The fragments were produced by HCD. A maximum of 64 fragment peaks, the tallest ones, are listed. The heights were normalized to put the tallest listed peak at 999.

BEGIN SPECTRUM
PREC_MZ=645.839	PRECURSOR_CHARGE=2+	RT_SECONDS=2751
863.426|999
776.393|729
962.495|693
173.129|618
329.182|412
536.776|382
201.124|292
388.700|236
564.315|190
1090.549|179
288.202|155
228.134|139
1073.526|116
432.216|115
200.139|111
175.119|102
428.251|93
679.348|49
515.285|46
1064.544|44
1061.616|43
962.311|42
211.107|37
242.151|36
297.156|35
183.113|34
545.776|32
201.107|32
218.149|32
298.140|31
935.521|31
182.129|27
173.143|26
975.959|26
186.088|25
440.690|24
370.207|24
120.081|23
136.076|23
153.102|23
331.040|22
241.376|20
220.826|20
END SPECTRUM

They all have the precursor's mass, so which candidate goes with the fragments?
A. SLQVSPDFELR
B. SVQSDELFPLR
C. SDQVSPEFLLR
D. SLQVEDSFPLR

Answer: A

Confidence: 99%
Assignments: 120.081 immonium F, 173.129 a2, 175.119 y1, 183.113 b2-H2O, 200.139 int(QV-CO), 201.124 b2, 228.134 int(QV), 242.151 int(LQ), 288.202 y2, 329.182 b3, 388.700 y6++, 428.251 b4, 432.216 y7++, 515.285 b5, 536.776 y9-H2O++, 545.776 y9++, 564.315 y4, 679.348 y5, 776.393 y6, 863.426 y7, 962.495 y8, 1073.526 y9-NH3, 1090.549 y9